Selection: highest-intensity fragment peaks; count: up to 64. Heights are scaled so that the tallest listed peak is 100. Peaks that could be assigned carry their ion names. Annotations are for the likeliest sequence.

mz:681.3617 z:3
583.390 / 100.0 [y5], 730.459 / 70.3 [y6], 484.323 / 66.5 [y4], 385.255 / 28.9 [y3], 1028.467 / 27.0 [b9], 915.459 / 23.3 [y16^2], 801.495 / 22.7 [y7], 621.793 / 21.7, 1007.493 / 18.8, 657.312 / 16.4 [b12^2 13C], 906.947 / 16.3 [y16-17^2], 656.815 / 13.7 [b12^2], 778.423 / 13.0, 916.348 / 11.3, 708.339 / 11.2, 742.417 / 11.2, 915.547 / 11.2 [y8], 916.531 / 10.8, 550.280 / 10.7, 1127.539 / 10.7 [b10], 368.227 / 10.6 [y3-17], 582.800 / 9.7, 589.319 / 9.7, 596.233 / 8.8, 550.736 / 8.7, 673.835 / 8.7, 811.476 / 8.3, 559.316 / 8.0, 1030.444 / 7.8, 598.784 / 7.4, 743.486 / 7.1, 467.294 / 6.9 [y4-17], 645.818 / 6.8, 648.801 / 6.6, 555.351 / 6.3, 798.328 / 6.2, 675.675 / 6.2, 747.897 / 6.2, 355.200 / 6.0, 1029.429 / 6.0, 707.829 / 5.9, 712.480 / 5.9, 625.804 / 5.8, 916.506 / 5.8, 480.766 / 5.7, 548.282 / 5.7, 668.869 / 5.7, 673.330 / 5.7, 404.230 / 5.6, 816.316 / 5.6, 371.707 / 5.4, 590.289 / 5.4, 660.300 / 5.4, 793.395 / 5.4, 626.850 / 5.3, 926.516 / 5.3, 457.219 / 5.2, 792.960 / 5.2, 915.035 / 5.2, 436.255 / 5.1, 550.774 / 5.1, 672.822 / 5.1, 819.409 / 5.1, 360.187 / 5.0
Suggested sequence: LVIDDHDYGVNAFVVPLR
Reliability: 90%
Intensity explained: 53%
Backbone bonds with an ion: 8 of 17
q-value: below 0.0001

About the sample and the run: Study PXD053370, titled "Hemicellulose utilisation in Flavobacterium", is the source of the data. The sample under study is from Flavobacterium sp. F52. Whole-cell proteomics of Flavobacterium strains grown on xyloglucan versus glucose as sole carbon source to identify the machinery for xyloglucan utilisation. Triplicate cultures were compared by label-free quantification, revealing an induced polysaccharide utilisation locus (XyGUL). Conditions of this sample: strain: DSM2064 (UW101); material: whole cells; medium: minimal A medium with xyloglucan. Proteins were digested with trypsin. The data come from Orbitrap Fusion.